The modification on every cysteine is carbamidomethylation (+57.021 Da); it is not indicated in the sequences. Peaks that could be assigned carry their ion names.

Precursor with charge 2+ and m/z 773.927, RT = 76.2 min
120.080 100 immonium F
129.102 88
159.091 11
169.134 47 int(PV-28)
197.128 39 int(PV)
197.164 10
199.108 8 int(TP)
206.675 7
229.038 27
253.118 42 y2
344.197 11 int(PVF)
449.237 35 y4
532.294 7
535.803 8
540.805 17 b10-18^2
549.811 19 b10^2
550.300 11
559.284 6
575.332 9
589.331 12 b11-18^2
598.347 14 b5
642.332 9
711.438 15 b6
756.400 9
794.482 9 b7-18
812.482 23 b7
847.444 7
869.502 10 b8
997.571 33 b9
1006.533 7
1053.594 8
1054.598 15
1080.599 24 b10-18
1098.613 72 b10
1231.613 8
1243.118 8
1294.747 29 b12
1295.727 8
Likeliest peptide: KVLEQLTGQTPVFS
Estimated confidence: very high
Mods: none
Calculated monoisotopic mass: 1545.8403 Da
Intensity explained: 68%
Protein: Large ribosomal subunit protein uL5 (RPL11, P62913)
Organism: Homo sapiens
Residues the ladder does not order: K1-Q5, P11-V12, F13-S14

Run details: Species sampled: Homo sapiens. The sample: material: frontal cortex; clinical group: Alzheimer's disease. Peptides were produced with Lys-N as the protease. Instrument and fragmentation method: Orbitrap Eclipse, HCD.